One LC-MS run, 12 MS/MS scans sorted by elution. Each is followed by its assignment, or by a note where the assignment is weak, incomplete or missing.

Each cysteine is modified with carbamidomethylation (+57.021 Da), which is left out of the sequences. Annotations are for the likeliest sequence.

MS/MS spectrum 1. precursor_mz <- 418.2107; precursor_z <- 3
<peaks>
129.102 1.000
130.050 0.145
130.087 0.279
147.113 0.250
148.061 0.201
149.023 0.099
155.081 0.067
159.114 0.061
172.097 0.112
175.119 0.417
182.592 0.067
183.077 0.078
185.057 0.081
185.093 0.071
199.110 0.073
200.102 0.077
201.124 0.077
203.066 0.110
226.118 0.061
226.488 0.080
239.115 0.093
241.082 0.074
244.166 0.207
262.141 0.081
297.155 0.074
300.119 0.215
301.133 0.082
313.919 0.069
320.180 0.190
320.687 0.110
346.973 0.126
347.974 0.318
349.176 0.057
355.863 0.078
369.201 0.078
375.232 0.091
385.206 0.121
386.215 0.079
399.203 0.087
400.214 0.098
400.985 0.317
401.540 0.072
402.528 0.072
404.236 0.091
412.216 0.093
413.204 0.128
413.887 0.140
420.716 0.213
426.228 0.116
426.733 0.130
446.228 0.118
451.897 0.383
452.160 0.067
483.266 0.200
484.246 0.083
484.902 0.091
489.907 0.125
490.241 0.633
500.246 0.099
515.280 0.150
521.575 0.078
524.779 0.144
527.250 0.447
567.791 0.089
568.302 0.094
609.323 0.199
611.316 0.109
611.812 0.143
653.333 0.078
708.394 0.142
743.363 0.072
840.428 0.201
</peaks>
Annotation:
  147.113 y1+
  262.141 y2+
  399.203 y3+
  200.102 y3++
  500.246 y4+
  743.363 y6+
  840.428 y7+
  420.716 y7++
  185.093 b2+
  300.119 b3+
  413.204 b4+
  129.102 y1-H2O+
  130.087 y1-NH3+
  611.316 y5-NH3+
  385.206 a4+
Peptide candidates:
1. PSDLPDKTHDK - 0.99
Calculated mass: 1251.6095 Da
Precursor mass error: +0.6 ppm

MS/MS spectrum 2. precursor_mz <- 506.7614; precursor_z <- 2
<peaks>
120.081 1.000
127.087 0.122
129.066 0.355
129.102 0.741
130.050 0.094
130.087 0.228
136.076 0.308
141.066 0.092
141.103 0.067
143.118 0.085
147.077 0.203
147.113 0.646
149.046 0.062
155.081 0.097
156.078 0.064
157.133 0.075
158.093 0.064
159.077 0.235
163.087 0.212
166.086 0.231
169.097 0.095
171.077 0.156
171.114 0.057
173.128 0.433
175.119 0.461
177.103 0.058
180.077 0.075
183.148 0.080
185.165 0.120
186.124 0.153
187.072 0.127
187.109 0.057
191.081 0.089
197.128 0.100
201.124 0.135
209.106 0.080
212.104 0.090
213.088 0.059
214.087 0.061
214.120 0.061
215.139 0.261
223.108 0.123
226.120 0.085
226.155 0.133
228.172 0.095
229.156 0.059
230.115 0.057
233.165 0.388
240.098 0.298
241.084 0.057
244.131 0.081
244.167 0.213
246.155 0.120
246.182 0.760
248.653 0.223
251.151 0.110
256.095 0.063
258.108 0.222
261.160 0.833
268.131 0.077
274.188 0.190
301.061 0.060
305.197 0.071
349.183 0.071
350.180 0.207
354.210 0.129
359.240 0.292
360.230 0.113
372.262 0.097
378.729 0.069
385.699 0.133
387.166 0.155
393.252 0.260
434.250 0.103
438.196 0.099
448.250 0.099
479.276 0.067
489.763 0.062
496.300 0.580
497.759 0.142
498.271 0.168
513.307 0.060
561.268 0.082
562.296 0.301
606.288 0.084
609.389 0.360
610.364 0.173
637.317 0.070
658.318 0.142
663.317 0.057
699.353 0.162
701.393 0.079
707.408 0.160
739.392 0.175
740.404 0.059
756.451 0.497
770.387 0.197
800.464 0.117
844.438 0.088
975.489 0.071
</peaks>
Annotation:
  175.119 y1+
  349.183 y3+
  448.250 y4+
  562.296 y5+
  699.353 y6+
  350.180 y6++
  770.387 y7+
  385.699 y7++
  226.120 b4++
  158.093 y1-NH3+
  215.139 a2+
  497.759 parent-H2O++
Peptide candidates:
1. EIAHNVSSR - 0.85
Calculated mass: 1011.5098 Da
Precursor mass error: -1.5 ppm

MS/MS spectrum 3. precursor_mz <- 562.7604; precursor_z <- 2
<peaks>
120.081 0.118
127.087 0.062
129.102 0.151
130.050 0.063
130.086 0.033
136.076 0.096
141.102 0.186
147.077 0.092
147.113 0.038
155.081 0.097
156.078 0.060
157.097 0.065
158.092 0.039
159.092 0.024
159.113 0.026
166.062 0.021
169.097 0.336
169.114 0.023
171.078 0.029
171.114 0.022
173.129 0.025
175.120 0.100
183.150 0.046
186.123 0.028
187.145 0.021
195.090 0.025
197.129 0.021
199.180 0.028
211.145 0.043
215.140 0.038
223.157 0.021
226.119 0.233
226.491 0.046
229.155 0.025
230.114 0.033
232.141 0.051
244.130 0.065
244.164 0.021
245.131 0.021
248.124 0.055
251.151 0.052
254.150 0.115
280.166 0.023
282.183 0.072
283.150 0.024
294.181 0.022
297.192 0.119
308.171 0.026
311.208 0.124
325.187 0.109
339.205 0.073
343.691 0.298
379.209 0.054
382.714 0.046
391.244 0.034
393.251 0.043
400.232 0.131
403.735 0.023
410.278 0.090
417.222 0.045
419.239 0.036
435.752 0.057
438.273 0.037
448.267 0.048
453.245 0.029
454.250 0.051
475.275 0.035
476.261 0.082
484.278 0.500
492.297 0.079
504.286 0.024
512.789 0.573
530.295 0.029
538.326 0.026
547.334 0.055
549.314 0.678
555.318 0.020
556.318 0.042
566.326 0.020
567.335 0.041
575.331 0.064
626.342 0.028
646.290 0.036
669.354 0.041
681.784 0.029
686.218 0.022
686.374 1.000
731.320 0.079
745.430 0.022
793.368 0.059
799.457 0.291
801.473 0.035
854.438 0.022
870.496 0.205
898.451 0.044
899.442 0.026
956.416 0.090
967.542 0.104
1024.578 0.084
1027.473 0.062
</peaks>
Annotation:
  175.120 y1+
  417.222 y3+
  646.290 y5+
  793.368 y6+
  956.416 y7+
  1027.473 y8+
  169.097 b2+
  158.092 y1-NH3+
  141.102 a2+
  120.081 immonium F
  136.076 immonium Y
Peptide candidates:
1. PAYFNDNQR - 0.80

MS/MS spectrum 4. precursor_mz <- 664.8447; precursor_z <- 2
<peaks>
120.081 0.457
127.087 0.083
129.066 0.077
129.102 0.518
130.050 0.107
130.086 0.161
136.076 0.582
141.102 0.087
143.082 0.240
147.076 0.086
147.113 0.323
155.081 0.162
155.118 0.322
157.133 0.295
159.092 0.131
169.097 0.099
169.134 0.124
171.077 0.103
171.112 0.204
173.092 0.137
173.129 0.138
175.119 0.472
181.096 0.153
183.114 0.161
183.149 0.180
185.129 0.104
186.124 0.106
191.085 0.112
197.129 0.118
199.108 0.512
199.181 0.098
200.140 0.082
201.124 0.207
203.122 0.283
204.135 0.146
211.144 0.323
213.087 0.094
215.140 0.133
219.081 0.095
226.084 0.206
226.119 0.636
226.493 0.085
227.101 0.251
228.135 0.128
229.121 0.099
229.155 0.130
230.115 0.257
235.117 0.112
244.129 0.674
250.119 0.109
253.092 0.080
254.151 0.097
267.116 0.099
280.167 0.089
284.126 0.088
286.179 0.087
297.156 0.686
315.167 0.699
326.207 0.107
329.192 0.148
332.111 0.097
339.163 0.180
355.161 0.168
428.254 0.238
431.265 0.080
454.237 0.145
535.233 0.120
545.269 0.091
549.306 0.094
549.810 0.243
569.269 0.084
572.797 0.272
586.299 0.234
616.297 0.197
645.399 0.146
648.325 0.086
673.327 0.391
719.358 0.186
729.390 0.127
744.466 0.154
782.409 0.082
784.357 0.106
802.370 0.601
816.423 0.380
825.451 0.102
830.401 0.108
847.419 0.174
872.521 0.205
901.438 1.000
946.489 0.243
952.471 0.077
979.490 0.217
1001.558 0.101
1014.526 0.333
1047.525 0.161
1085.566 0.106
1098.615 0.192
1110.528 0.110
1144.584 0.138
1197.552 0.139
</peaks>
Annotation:
  175.119 y1+
  586.299 y5+
  673.327 y6+
  802.370 y7+
  901.438 y8+
  1014.526 y9+
  1085.566 y10+
  143.082 b1+
  244.129 b2+
  315.167 b3+
  428.254 b4+
  569.269 y5-NH3+
  784.357 y7-H2O+
  226.119 b2-H2O+
  297.156 b3-H2O+
  286.179 internal TAI
Peptide candidates:
1. [Carbamyl]-VTAIVESPQGER - 0.85
Calculated mass: 1327.6732 Da
Precursor mass error: +1.2 ppm

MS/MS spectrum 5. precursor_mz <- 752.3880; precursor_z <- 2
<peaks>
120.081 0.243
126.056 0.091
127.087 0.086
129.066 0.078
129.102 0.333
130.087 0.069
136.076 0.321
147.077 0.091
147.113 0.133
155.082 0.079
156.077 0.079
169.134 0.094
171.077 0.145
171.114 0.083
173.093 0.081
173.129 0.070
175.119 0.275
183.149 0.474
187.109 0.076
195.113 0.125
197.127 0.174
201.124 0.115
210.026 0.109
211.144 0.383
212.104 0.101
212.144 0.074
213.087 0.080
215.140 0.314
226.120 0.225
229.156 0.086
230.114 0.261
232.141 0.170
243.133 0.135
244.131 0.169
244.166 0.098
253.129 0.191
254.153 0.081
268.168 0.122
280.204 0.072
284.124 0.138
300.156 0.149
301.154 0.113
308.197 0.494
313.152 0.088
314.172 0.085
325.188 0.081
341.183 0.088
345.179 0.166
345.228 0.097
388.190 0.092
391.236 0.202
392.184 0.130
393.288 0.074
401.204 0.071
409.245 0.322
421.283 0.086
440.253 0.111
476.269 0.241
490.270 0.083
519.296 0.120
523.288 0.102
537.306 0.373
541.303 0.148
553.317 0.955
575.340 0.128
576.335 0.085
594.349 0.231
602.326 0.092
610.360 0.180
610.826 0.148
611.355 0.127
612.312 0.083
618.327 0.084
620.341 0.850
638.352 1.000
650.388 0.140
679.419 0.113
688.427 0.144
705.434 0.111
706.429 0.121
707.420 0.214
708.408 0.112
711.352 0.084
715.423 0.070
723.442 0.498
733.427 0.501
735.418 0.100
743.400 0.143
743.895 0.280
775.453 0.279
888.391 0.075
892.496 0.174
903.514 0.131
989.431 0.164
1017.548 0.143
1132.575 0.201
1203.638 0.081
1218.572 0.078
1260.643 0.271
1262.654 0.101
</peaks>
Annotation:
  175.119 y1+
  232.141 y2+
  345.228 y3+
  476.269 y4+
  575.340 y5+
  688.427 y6+
  775.453 y7+
  903.514 y8+
  1017.548 y9+
  1132.575 y10+
  1203.638 y11+
  1260.643 y12+
  243.133 b2+
  300.156 b3+
  215.140 a2+
Peptide candidates:
1. LEGADNQSLVMLGR at M+1 - 0.99
Calculated mass: 1501.7559 Da

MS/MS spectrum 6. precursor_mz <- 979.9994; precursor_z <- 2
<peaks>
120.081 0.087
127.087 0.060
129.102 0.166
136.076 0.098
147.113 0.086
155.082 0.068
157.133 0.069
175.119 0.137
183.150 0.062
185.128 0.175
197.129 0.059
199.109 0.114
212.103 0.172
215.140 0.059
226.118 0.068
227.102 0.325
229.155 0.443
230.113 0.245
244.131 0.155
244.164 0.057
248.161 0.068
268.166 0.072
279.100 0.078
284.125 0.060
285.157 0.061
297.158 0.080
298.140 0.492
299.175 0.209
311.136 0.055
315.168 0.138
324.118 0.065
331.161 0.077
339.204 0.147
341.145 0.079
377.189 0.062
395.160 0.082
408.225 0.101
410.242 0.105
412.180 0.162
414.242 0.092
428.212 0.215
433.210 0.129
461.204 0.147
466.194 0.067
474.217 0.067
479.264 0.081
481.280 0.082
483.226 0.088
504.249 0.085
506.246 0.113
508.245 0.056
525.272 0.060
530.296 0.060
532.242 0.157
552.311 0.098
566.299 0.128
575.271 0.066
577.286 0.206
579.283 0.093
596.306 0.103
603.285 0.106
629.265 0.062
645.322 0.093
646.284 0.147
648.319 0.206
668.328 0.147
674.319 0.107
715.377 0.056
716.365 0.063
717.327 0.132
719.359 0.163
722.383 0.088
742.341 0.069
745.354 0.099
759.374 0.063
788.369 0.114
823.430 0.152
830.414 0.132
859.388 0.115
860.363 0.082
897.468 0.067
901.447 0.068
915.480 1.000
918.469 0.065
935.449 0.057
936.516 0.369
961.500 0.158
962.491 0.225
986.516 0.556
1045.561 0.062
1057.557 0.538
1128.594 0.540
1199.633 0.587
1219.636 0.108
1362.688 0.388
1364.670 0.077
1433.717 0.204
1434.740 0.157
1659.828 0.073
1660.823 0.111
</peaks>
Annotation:
  147.113 y1+
  248.161 y2+
  506.246 y4+
  577.286 y5+
  648.319 y6+
  719.359 y7+
  915.480 y9+
  986.516 y10+
  1057.557 y11+
  1128.594 y12+
  1199.633 y13+
  1362.688 y14+
  1433.717 y15+
  1659.828 y17+
  185.128 b2+
  299.175 b3+
  525.272 b5+
  596.306 b6+
  759.374 b7+
  830.414 b8+
  901.447 b9+
  129.102 y1-H2O+
  897.468 y9-H2O+
  508.245 b5-NH3+
  579.283 b6-NH3+
  742.341 b7-NH3+
  1434.740 b16-H2O+
  157.133 a2+
  197.129 internal PV
  199.109 internal PE-CO
  212.103 internal NP
  227.102 internal PE
  268.166 internal APV
  285.157 internal AAAA
  298.140 internal PEA
  339.204 internal AAPV
  341.145 internal NPE
  410.242 internal PVAAA
  461.204 internal PEAY
  532.242 internal PEAYA
  136.076 immonium Y
  1660.823 y17+ isotope
Peptide candidates:
1. IANPEAYAAAAPVAAAEETK at M+1 - 0.99
Calculated mass: 1956.9793 Da

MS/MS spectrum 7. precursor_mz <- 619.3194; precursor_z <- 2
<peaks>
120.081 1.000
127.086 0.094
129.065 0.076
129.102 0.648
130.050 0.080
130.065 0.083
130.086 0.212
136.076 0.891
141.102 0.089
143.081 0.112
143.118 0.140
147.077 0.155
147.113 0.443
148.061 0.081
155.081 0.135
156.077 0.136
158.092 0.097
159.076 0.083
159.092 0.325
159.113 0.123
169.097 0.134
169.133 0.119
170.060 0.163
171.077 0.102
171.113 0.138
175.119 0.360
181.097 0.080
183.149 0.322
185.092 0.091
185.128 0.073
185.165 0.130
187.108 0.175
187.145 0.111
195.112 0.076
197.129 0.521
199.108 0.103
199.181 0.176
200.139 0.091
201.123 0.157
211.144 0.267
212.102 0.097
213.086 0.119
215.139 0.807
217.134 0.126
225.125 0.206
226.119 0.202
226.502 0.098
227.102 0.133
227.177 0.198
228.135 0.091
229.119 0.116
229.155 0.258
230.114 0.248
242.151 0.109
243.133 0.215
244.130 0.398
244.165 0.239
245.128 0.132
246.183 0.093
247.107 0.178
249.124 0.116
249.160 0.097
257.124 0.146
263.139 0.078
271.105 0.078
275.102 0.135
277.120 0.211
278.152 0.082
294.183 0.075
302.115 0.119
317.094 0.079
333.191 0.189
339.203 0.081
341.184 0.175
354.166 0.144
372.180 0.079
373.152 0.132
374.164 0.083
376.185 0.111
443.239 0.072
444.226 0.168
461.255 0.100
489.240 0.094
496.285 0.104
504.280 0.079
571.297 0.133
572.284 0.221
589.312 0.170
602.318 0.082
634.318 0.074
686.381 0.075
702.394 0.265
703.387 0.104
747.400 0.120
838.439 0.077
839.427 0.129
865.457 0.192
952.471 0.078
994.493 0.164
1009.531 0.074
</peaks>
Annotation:
  147.113 y1+
  333.191 y2+
  461.255 y3+
  589.312 y4+
  702.394 y5+
  865.457 y6+
  994.493 y7+
  243.133 b2+
  372.180 b3+
  129.102 y1-H2O+
  130.086 y1-NH3+
  443.239 y3-H2O+
  444.226 y3-NH3+
  571.297 y4-H2O+
  572.284 y4-NH3+
  489.240 y7-NH3++
  225.125 b2-H2O+
  354.166 b3-H2O+
  215.139 a2+
  136.076 immonium Y
  159.092 immonium W
Peptide candidates:
1. ELEYLQQWK at M+1 - 0.99
Calculated mass: 1235.6186 Da

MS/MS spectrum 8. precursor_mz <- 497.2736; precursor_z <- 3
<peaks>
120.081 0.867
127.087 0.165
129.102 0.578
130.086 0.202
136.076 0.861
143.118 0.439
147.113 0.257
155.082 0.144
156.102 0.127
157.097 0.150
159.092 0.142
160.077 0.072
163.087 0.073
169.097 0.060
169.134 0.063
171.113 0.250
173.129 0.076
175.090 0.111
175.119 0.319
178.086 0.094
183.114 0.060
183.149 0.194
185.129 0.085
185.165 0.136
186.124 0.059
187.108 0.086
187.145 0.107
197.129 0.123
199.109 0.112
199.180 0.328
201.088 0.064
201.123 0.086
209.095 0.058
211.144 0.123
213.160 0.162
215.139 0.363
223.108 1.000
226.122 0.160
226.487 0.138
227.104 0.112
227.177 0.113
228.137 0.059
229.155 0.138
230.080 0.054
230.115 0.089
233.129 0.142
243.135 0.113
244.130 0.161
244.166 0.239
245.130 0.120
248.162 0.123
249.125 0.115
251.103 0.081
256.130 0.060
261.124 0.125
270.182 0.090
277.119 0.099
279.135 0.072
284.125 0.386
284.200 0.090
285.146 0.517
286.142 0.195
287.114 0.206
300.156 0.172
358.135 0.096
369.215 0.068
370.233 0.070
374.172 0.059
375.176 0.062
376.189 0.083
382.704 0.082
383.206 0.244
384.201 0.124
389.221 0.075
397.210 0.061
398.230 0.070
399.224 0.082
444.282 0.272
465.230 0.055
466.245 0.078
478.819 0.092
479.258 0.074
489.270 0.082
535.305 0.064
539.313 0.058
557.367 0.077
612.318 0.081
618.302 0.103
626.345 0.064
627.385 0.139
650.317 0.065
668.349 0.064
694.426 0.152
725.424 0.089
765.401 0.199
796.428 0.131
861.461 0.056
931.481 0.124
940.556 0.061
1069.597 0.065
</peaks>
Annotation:
  147.113 y1+
  248.162 y2+
  444.282 y4+
  557.367 y5+
  694.426 y6+
  940.556 y8+
  1069.597 y9+
  535.305 y9++
  251.103 b2+
  129.102 y1-H2O+
  130.086 y1-NH3+
  270.182 y5-H2O++
  223.108 a2+
  300.156 internal GIE
  376.189 internal EFV
  384.201 internal FVH
  489.270 internal IEFV
  120.081 immonium F
  136.076 immonium Y
Peptide candidates:
1. SYGIEFVHLPVTK - 0.95
Calculated mass: 1488.7977 Da
Precursor mass error: +0.9 ppm

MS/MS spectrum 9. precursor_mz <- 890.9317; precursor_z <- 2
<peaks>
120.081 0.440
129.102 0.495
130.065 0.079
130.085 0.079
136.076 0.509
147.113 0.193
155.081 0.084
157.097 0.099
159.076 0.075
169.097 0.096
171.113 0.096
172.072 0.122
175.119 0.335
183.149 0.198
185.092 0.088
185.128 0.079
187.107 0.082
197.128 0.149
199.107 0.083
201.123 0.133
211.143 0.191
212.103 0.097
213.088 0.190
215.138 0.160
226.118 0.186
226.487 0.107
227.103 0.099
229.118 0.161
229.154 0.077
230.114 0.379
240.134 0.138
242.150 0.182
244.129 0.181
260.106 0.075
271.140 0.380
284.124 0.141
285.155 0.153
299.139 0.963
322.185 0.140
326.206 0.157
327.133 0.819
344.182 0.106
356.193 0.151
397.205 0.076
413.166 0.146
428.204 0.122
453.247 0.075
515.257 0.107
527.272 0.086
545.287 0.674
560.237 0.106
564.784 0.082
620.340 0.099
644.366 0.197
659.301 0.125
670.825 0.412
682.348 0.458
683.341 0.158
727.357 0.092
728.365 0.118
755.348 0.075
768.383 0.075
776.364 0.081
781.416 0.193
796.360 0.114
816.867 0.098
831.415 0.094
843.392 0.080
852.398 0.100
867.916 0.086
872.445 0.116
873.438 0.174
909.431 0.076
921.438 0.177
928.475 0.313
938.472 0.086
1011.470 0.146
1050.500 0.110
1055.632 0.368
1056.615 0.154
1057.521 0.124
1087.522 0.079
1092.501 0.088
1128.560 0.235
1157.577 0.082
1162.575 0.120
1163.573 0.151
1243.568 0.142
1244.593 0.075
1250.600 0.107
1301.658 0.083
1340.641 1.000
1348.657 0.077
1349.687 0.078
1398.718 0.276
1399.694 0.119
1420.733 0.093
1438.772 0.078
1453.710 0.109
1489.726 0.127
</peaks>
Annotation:
  175.119 y1+
  545.287 y4+
  682.348 y5+
  781.416 y6+
  928.475 y7+
  1057.521 y8+
  1128.560 y9+
  564.784 y9++
  1243.568 y10+
  1340.641 y11+
  670.825 y11++
  1453.710 y12+
  727.357 y12++
  327.133 b2+
  527.272 y4-H2O+
  299.139 a2+
  284.124 internal PDA
  397.205 internal LPDA
  413.166 internal PDAE
  560.237 internal PDAEF
  659.301 internal PDAEFV
  120.081 immonium F
  136.076 immonium Y
Peptide candidates:
1. YYLPDAEFVHPLCR at M+1 - 0.99
Calculated mass: 1778.8450 Da

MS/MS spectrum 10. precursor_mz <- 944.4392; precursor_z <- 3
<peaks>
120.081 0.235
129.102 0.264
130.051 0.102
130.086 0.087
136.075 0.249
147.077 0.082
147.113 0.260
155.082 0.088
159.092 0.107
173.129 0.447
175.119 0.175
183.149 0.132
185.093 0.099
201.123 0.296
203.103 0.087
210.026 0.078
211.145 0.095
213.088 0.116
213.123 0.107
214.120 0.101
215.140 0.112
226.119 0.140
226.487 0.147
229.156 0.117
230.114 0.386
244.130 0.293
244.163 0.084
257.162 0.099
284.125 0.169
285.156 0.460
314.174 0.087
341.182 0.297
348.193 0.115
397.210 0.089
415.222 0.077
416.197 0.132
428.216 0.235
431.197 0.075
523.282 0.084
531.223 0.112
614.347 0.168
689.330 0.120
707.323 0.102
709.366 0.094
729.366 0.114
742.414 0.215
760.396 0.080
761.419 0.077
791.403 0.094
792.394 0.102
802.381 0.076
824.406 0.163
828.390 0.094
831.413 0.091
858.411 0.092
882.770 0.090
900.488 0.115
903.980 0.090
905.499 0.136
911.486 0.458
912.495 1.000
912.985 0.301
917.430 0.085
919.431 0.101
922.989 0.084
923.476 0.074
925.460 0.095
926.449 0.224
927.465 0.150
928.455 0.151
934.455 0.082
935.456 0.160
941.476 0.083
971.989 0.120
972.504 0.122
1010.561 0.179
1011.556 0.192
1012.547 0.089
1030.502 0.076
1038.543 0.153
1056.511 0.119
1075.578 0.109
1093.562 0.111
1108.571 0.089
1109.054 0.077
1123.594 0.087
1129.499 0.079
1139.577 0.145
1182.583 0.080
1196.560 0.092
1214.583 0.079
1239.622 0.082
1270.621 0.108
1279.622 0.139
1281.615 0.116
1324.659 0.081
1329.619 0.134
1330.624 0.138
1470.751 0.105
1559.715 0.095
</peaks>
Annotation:
  147.113 y1+
  523.282 y4+
  709.366 y5+
  1038.543 y8+
  1139.577 y9+
  1270.621 y10+
  201.123 b2+
  348.193 b3+
  828.390 b7+
  941.476 b8+
  1056.511 b9+
  1214.583 b11+
  1329.619 b12+
  1559.715 b14+
  129.102 y1-H2O+
  130.086 y1-NH3+
  1075.578 y9-CH4SO+
  923.476 b8-H2O+
  1196.560 b11-H2O+
  173.129 a2+
  120.081 immonium F
  159.092 immonium W
  1330.624 b12+ isotope
Peptide candidates:
1. TVFVEHDLDSADTEMTTVEWTM[Oxidation]KK at M+2 - 0.98
Calculated mass: 2828.2885 Da

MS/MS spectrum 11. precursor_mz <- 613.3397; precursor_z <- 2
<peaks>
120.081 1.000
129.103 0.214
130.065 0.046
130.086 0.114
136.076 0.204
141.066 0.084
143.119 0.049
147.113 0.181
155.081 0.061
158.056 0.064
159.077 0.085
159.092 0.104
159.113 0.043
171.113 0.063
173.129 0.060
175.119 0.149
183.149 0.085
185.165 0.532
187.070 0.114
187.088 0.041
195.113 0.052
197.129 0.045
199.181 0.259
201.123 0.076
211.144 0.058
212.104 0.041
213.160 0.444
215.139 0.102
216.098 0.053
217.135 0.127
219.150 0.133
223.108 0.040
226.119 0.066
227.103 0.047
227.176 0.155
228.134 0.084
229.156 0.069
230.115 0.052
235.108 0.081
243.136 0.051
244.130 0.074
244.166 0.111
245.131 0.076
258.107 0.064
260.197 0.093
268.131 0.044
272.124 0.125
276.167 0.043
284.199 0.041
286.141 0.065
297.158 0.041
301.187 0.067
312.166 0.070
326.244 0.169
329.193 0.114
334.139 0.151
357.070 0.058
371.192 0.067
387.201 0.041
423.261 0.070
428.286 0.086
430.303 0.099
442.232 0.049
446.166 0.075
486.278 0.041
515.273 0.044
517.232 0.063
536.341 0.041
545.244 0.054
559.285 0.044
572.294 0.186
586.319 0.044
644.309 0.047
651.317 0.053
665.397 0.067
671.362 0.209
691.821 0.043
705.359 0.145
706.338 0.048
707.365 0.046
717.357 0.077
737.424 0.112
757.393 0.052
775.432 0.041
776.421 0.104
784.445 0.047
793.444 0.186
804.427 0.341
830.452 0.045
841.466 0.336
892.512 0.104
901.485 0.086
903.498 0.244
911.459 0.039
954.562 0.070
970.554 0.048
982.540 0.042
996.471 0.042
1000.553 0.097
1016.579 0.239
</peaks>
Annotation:
  175.119 y1+
  329.193 y3+
  515.273 y4+
  572.294 y5+
  671.362 y6+
  784.445 y7+
  841.466 y8+
  286.141 b3+
  442.232 b5+
  312.166 y3-NH3+
  268.131 b3-H2O+
  159.092 immonium W
Peptide candidates:
1. GDIVGIVGWPGR - 0.70
2. GDVIGIVGWPGR - 0.20
More than one peptide fits the precursor and some of the fragments.

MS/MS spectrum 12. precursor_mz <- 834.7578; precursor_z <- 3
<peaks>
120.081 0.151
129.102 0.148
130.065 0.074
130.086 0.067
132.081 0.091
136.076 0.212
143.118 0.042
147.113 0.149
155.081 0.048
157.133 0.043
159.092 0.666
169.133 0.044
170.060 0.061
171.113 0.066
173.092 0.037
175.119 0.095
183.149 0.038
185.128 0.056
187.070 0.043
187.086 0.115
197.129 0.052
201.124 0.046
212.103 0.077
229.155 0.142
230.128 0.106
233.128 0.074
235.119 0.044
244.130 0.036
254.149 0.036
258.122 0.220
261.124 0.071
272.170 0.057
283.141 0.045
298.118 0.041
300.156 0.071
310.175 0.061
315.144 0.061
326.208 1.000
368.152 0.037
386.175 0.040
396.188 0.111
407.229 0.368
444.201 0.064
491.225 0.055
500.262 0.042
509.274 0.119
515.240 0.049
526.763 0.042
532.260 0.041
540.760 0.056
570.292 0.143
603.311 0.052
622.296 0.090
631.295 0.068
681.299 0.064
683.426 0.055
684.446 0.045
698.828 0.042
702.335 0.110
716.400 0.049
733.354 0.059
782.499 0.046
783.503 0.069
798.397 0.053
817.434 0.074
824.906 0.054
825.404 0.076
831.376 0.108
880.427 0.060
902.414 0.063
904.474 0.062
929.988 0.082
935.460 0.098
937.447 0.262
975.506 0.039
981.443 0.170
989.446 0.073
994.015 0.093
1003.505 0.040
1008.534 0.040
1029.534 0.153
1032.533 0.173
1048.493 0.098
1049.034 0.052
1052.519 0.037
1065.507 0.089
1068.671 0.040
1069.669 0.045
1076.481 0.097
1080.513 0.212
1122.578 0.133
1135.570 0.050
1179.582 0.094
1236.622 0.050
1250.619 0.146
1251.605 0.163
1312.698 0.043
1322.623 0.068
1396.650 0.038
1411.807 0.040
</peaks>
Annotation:
  175.119 y1+
  272.170 y2+
  500.262 y4+
  631.295 y5+
  702.335 y6+
  831.376 y7+
  902.414 y8+
  989.446 y9+
  1076.481 y10+
  929.988 y17++
  994.015 y18++
  1029.534 y19++
  1122.578 y20++
  258.122 b2+
  444.201 b3+
  515.240 b4+
  1003.505 b8+
  1312.698 b11+
  230.128 a2+
  120.081 immonium F
  159.092 immonium W
Peptide candidates:
1. AWWAQGFRPVLLSSAEAMNNPR at M+1 - 0.99
Calculated mass: 2500.2434 Da

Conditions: The sample was sourced from Sporothrix sp. Digestion was done with trypsin. Instrument and fragmentation method: Orbitrap Exploris 480, HCD.